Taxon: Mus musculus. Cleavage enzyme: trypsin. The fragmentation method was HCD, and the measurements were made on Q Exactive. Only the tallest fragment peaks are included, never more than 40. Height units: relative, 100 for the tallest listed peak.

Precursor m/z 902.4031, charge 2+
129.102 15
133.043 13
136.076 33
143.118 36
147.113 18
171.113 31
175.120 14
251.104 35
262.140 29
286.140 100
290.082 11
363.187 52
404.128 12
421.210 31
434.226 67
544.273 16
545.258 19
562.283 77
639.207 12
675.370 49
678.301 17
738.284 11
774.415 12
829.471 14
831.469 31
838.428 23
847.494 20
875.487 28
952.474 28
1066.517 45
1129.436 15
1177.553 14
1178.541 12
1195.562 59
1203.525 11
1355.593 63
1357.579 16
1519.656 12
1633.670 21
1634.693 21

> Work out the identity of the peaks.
{"b3": 286.14, "y5": 562.28, "y4": 434.23, "y11": 1355.59, "y10": 1195.56, "y3": 363.19, "y6": 675.37, "y9": 1066.52, "a2": 143.12, "imm(Y)": 136.08, "b2": 171.11, "y2": 262.14, "y8": 952.47, "y7": 838.43, "y13": 1633.67, "y5-NH3": 545.26, "y1": 147.11, "y11^2": 678.30, "y5-H2O": 544.27, "b9": 1129.44, "y1-H2O": 129.10, "y10-H2O": 1177.55, "imm(C(cam))": 133.04, "y10-NH3": 1178.54, "b6": 738.28, "int. C(cam)E": 290.08}

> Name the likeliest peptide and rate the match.
VADYC(cam)ENNYIQATDK
Confidence in the match: 99%

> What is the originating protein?
Abl interactor 1 (Abi1, Q8CBW3), residues 29 to 43.

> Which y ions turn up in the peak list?
y1, y2, y3, y4, y5, y6, y7, y8, y9, y10, y11 and y13.

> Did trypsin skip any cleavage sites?
No missed sites.